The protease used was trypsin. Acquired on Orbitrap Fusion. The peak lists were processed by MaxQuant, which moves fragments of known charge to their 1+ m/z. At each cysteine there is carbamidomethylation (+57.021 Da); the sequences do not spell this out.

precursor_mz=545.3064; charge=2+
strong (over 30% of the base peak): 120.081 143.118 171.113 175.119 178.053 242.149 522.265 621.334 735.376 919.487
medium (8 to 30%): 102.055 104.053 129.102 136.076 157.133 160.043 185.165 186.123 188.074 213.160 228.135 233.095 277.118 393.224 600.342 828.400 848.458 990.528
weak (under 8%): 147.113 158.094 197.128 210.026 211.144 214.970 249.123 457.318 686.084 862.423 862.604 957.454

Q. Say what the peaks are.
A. y1 +R 175.12, y3 +AF 393.22, y4 +E 522.27, y5 +V 621.33, y6 +N 735.38, y7 +L 848.46, y8 +A 919.49, y9 +A 990.53, b2 +VA 171.11, b3 +A 242.15, y1-NH3 158.09, a2 143.12, int. LN 228.14, immonium E 102.06, immonium F 120.08

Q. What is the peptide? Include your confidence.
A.
* VAALNVEAFR (confidence 0.99)

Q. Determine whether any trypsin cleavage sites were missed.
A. It has none.

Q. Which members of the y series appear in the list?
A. y1, y3, y4, y5, y6, y7, y8 and y9.

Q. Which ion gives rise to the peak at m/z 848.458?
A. mz=848.458; ion=y7; description=the last 7 residues (LNVEAFR), charge 1+